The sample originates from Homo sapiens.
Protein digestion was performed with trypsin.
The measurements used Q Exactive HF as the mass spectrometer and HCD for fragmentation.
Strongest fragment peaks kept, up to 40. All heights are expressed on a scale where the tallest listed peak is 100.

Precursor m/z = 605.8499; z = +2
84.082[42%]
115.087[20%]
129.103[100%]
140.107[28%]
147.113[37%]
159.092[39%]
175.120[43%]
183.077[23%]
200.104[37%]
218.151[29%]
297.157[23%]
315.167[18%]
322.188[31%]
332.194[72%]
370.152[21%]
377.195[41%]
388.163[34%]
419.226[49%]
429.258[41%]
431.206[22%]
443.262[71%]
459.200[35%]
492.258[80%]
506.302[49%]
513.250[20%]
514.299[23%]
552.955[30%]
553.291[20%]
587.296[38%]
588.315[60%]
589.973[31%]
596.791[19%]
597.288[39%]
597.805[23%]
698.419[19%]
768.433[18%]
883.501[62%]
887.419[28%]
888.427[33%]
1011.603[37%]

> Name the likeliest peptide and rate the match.
AQKGQK(prop)APAQK
Estimated confidence: strong

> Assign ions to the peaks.
147.113 -> y1, 443.262 -> y4, 514.299 -> y5, 698.419 -> y6, 883.501 -> y8, 1011.603 -> y9, 506.302 -> y9^2+, 200.104 -> b2, 768.433 -> b7, 129.103 -> y1-H2O, 183.077 -> b2-NH3, 297.157 -> internal PAQ, 84.082 -> imm(K-NH3)

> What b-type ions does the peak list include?
b2 and b7.

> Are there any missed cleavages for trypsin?
After K3; 1 in total.

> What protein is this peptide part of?
Large ribosomal subunit protein eL14 (RPL14, P50914), residues 194 to 204.